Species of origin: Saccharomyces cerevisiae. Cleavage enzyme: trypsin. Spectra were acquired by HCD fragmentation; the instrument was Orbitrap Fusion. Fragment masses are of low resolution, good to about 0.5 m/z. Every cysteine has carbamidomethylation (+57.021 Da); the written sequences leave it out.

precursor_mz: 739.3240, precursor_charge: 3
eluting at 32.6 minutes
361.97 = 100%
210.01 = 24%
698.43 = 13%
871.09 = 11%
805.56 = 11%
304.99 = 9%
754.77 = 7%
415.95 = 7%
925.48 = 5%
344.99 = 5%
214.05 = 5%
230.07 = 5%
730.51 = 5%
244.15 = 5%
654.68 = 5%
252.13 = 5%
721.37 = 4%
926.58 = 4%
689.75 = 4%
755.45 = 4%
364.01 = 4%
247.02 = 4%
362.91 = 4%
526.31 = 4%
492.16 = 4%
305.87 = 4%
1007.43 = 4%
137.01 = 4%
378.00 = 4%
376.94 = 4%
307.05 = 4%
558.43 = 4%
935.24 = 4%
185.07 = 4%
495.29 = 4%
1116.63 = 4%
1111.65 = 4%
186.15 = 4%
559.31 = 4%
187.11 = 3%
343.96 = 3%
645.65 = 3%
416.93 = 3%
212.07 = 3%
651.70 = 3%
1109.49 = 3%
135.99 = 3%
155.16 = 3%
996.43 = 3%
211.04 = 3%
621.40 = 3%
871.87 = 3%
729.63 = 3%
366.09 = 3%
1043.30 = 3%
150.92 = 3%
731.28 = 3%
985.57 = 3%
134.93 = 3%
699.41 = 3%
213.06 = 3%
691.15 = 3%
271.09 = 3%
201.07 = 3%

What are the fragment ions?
[(155.16, "y1"), (247.02, "b2"), (492.16, "y5"), (621.40, "y6"), (698.43, "y14²⁺ or b13²⁺"), (805.56, "y16²⁺"), (871.09, "y17²⁺"), (985.57, "y19²⁺"), (1007.43, "y10")]

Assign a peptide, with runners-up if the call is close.
MDTQMTLSGDEGEAEEGGGR[+10.0083]K[+8.0142]
Conf.: confident

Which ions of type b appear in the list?
b2.

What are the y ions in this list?
y1, y5, y6, y10, y16, y17 and y19.

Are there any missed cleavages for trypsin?
No site was missed.